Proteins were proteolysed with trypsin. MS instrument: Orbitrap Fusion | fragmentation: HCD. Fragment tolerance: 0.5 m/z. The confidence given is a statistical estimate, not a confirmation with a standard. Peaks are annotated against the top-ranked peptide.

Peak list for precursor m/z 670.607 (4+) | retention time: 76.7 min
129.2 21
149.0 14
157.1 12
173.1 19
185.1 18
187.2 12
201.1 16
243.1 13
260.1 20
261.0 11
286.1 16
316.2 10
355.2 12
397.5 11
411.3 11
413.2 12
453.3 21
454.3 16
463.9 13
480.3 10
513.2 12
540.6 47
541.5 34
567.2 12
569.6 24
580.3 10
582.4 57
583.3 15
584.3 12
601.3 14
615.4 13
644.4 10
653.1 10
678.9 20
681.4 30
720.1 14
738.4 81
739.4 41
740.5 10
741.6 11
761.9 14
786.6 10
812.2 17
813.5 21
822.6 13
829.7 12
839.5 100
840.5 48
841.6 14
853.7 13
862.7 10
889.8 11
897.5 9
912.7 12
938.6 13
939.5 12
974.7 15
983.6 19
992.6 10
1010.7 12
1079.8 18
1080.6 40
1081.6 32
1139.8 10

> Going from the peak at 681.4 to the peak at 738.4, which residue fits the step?
The two peaks differ by 57.0; this matches glycine (G), residue mass 57.0.

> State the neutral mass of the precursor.
Evaluating 4 × (m/z − 1.00728) gives 2678.399 Da.

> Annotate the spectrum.
a2 = 129.2, b2 = 157.1, b4-H2O = 355.2, y3 = 453.3, y4 = 582.4, b6 = 601.3, y5 = 681.4, b14++ = 720.1, y6 = 738.4, y6 M+1 = 739.4, b16-H2O++ = 812.2, b8 = 813.5, y7 = 839.5, y7 M+1 = 840.5, b17-H2O++ = 862.7, y8 = 938.6, y18-H2O++ = 974.7, b10 or y18++ = 983.6, b11 = 1139.8

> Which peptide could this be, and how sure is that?
VGESVEIVGIRPTTTTTVTGVEMFR (almost certain, 99%)

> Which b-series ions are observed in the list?
b2, b6, b8, b11 and b14.

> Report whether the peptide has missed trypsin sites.
No.

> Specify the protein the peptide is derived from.
Elongation factor Tu (tuf, A0AAX3WDS1), residues 241 to 265 (not unique: other genes encoding it, 1).